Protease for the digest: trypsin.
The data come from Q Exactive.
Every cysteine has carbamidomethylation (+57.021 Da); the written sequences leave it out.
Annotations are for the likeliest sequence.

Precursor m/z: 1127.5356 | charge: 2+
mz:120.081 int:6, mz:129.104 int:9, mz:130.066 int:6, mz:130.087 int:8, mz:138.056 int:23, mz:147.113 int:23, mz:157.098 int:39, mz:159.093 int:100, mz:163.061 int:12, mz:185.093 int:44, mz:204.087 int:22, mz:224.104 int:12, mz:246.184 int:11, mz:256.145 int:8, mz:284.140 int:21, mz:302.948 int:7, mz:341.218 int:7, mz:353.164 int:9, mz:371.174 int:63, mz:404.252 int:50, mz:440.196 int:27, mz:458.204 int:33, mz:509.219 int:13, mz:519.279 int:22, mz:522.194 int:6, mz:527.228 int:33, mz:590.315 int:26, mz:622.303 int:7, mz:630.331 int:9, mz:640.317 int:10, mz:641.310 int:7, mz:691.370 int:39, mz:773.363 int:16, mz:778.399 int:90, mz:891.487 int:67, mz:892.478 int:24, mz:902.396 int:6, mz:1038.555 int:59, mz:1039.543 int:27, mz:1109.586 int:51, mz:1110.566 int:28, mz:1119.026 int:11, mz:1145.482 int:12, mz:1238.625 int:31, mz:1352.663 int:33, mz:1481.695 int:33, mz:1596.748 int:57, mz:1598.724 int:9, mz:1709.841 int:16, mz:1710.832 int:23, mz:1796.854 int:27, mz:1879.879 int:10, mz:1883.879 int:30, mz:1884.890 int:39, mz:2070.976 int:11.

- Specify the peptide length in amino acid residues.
  21 residues in total.

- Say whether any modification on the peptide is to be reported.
  No.

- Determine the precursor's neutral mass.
  Multiplying (m/z − 1.00728) by 2 gives a neutral mass of 2253.057 Da.

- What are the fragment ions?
  y1 +K at 147.11, y2 +V at 246.18, y4 +SA at 404.25, y5 +D at 519.28, y6 +A at 590.32, y7 +T at 691.37, y8 +S at 778.40, y9 +L at 891.49, y10 +F at 1038.56, y11 +A at 1109.59, y12 +E at 1238.63, y13 +N at 1352.66, y14 +E at 1481.70, y15 +D at 1596.75, y16 +L at 1709.84, y17 +S at 1796.85, y18 +S at 1883.88, b2 +SP at 185.09, b3 +W at 371.17, b4 +S at 458.20, b8 at 902.40, b10 +NE at 1145.48, y1-H2O at 129.10, y1-NH3 at 130.09, b3-H2O at 353.16, b4-H2O at 440.20, b5-H2O at 527.23, b6-H2O at 640.32, a2 at 157.10, precursor-NH3^2 at 1119.03, int PW-CO at 256.15, int PW at 284.14, imm(F) at 120.08, imm(W) at 159.09, y16 iso1 at 1710.83, y18 iso1 at 1884.89

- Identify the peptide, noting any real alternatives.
  SPWSSLDENEAFLSTADSAVK
Chance of being right: 0.99
Other contenders: none

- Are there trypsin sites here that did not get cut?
  Missed sites: 0.

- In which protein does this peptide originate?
  Nudix hydrolase 3 (NUDT3, Q8L831), residues 275 to 295 (not unique: other genes encoding it, 2).

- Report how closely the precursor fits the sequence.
  Expected m/z 1127.5291; deviation +5.7 ppm.